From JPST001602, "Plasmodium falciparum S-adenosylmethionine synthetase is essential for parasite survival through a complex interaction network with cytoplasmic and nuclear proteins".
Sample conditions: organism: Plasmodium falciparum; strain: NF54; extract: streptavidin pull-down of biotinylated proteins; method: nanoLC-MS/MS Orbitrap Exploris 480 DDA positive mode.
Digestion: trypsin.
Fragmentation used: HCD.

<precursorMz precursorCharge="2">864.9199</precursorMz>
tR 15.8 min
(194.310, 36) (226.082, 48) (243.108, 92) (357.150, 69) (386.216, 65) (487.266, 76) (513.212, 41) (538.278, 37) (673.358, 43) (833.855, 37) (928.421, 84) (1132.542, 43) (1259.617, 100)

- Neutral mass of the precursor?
  1727.825 Da, found by subtracting 1.00728 from the m/z and multiplying the difference by 2.

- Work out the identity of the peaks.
  b2-NH3+ = 226.082, b2+ = 243.108, b3+ = 357.150, y3+ = 386.216, y4+ = 487.266, y6+ = 673.358, b8+ = 928.421, y11+ = 1259.617

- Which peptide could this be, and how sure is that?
  NQNIQSNEQSVTPNR
Reliability: 99%

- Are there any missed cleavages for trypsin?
  None.

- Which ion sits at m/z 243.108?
  The peak at m/z 243.108 is b2+: the first 2 residues (NQ), charge 1+.